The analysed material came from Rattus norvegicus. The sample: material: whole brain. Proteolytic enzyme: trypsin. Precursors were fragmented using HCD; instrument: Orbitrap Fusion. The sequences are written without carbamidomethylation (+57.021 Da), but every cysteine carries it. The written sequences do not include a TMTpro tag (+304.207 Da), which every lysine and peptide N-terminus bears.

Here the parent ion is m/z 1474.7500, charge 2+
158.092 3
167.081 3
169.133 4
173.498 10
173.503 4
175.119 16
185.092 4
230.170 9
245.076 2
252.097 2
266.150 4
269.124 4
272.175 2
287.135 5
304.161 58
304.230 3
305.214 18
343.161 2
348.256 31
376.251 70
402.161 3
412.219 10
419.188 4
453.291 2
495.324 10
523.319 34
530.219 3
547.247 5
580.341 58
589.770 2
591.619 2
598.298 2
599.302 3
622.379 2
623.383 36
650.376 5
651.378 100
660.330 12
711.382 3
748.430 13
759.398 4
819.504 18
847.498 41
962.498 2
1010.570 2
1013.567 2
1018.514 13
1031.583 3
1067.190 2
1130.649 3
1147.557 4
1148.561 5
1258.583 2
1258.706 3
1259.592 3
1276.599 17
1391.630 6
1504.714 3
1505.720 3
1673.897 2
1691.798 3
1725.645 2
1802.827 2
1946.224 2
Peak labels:
y1-NH3 158.092
int. PS-H2O 167.081
y1 175.119
int. PS 185.092
int. DE 245.076
y2-NH3 287.135
y2 304.161
tag ion 305.214
a1 348.256
b1 376.251
y3-NH3 402.161
int. PSVQ 412.219
y3 419.188
a2 495.324
b2 523.319
y4-NH3 530.219
y4 547.247
b3 580.341
int. PSVQW 598.298
a4 623.383
b4 651.378
y5 660.330
int. PSVQWL 711.382
b5 748.430
y6 759.398
a6 819.504
b6 847.498
b8-H2O 1013.567
y9 1018.514
b8 1031.583
b9 1130.649
y10 1147.557
y10 13C 1148.561
y11-H2O 1258.583
b10 1258.706
y11-H2O 13C 1259.592
y11 1276.599
y12 1391.630
y13 1504.714
y13 13C 1505.720
First choice: AFGAPVPSVQWLDEEGTTVLQDER
Chance of being right: 99%
Molecular formula: C125[13C]7H203N31[15N]2O43
Calculated mass: 2947.4888 Da
Matched intensity: 89%
Cleavages seen: 20 of 23
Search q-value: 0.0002
Neutral mass: 2947.485 Da
Order taken from the database: P7-S8, G16-T18